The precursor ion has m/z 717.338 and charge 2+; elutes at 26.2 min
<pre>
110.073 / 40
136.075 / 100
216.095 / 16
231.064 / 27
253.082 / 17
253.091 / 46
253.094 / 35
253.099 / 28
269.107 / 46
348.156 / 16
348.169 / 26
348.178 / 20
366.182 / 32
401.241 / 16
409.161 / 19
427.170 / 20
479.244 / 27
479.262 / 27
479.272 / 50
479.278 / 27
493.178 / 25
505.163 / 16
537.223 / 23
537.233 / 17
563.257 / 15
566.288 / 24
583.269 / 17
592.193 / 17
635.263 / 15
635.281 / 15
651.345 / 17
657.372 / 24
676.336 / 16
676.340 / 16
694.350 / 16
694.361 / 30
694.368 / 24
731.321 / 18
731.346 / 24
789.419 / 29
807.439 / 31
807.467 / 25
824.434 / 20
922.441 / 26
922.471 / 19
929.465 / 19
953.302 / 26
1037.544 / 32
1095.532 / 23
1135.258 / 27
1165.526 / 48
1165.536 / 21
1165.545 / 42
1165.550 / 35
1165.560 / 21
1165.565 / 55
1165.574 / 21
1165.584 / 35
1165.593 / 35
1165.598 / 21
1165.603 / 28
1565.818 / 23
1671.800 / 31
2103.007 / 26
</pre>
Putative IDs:
1. HDLLSQLDDQYS	0.99
Formula: C61H92N16O24 | Bond coverage: 8 of 11 | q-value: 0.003 | Taxon: Homo sapiens | Observed mass: 1432.661 Da
Assigned peaks: y2 269.11, b2 253.09, b3 366.18, b4 479.26, b5 566.29, b6 694.35, b7 807.44, b8 922.47, b10 1165.55, b10^2 583.27, b3-H2O 348.17, b6-H2O 676.34, b7-H2O 789.42, Imm-H 110.07, Imm-Y 136.08

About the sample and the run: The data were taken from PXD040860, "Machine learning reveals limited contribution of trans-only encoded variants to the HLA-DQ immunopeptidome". Taxon: Homo sapiens. Recorded for this sample: run type: fraction series; strain: IHW09063; material: HLA-homozygous B lymphoblastoid cells; medium: RPMI with 15% fetal bovine serum and sodium pyruvate; extract: HLA-DQ-bound peptides (SPVL3 antibody affinity eluate); fraction: RP-HPLC fraction 22. A protease was not used on the sample before the peptides were measured. Instrument used: TripleTOF 5600.